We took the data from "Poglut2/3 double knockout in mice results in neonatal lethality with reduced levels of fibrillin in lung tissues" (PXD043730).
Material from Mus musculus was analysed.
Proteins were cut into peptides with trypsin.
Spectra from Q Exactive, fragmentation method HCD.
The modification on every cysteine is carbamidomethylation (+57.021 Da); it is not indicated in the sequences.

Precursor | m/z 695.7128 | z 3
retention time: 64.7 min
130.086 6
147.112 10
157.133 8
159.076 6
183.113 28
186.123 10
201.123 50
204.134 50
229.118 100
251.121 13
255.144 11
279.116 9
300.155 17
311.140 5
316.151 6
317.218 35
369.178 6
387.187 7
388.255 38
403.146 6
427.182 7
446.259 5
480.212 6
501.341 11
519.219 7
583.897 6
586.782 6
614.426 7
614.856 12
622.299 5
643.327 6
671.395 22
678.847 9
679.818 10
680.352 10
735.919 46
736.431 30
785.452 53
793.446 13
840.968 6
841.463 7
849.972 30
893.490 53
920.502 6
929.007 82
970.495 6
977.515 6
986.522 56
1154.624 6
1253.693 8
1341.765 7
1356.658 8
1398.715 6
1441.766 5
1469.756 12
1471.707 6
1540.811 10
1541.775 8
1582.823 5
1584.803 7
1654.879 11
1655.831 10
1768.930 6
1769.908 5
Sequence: LDASEVELTRNNELIAIGK [very high, 99%]
PTMs: none | Molecular formula: C89H153N25O32 | Precursor error: +2.5 ppm | Intensity explained: 70% | Bond coverage: 14 of 18 | Protein: CCN family member 1 (Ccn1, P18406) | Position in protein: 181-199 | Neutral mass: 2084.117 Da | Order not shown by the fragments: T9-E13
Ion assignments:
y1	147.112
y2	204.134
y3	317.218
y4	388.255
y5	501.341
y6	614.426
y11 2+	614.856
y12 2+	671.395
y13 2+	735.919
y14 2+	785.452
y15 2+	849.972
y16 2+	893.490
y17 2+	929.007
y18 2+	986.522
b2	229.118
b3	300.155
b4	387.187
b13	1471.707
y1-NH3	130.086
y2-H2O	186.123
y15-H2O 2+	840.968
y15-NH3 2+	841.463
y17-NH3 2+	920.502
y18-H2O 2+	977.515
b4-H2O	369.178
a2	201.123
internal-AS	159.076
internal-SEV	316.151
internal-DASE	403.146